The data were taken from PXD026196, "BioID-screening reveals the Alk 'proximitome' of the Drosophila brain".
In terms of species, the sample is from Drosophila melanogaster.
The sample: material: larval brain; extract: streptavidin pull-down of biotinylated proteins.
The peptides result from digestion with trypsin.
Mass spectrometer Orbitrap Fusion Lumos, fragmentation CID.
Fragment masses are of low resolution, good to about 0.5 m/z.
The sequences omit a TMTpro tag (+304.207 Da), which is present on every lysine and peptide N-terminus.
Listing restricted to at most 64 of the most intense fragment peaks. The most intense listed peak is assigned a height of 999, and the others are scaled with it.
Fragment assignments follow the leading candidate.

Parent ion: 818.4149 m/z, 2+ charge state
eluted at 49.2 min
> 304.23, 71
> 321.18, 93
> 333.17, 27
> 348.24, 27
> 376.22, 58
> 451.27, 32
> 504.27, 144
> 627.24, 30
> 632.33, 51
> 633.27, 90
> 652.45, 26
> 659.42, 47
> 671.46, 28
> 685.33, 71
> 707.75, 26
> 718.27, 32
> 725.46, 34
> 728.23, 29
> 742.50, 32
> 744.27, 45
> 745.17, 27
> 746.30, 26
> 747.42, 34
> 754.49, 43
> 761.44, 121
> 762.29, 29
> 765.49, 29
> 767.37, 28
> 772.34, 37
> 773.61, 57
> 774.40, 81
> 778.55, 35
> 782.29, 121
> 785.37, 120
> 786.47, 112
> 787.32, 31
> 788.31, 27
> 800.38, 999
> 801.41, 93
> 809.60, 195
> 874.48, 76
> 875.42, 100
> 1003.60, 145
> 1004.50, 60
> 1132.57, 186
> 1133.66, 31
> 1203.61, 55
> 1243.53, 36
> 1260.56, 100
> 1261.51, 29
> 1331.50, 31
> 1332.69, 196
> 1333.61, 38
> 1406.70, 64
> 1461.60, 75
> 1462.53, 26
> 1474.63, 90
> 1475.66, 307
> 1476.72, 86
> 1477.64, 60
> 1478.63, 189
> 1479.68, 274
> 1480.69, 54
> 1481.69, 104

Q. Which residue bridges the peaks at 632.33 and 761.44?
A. The two peaks differ by 129.11; this matches glutamate (E), residue mass 129.04.

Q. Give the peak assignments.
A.
ion	m/z
y2	304.23
y5	633.27
y7	875.42
y10	1260.56
b1	376.22
b3	632.33
b4	761.44
b5	874.48
b6	1003.60
b8	1203.61
b9	1332.69
b10	1461.60
y10-NH3	1243.53
a1	348.24
y4 or b2	504.27
b7 or y9	1132.57
precursor-H2O^2	809.60
y10 isotope	1261.51
b9 isotope	1333.61
b10 isotope	1462.53

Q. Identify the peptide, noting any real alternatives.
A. AQQELEEAEER
Estimated confidence: 99%
Not ruled out: none found

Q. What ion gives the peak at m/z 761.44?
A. m/z 761.44 represents b4, namely the first 4 residues (AQQE), charge 1+.

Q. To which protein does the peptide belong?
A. Myosin heavy chain, muscle (Mhc, P05661), residues 1898 to 1908 (not unique: other genes encoding it, 1).